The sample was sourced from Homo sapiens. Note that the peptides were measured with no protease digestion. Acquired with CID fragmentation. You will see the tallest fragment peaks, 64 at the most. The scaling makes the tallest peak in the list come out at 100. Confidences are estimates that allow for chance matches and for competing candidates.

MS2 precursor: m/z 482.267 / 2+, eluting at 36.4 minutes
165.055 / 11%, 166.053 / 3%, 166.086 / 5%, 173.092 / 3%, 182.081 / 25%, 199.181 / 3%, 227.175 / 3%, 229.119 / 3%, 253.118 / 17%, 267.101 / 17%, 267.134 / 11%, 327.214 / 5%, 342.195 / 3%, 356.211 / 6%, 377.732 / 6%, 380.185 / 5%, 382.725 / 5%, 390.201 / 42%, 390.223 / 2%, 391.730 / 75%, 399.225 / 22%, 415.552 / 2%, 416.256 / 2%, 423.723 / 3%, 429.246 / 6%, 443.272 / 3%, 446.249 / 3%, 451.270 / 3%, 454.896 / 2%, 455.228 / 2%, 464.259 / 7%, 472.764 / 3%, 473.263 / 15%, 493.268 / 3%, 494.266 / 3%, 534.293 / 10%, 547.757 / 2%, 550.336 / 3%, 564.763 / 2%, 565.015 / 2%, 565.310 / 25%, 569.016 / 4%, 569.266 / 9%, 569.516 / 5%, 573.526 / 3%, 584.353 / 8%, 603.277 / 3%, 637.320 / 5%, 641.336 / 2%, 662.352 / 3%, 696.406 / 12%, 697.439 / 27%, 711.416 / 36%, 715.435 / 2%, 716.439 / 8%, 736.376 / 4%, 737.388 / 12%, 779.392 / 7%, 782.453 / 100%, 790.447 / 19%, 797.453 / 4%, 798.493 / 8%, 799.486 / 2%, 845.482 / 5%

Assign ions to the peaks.
182.081 y1; 253.118 y2; 637.320 y6; 327.214 b3; 711.416 b7; 356.211 b7(2+); 782.453 b8; 391.730 b8(2+); 382.725 b8-H2O(2+); 473.263 precursor-H2O(2+)

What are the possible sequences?
ARVPSSLAY 99%
Probable co-eluting peptide: ATKQPGITF, 2+, precursor 481.77. Ions: 166.086 y1; 173.092 b2; 267.134 y2; 429.246 b4; 534.293 y5; 662.352 y6; 696.406 b7; 790.447 y7; 797.453 b8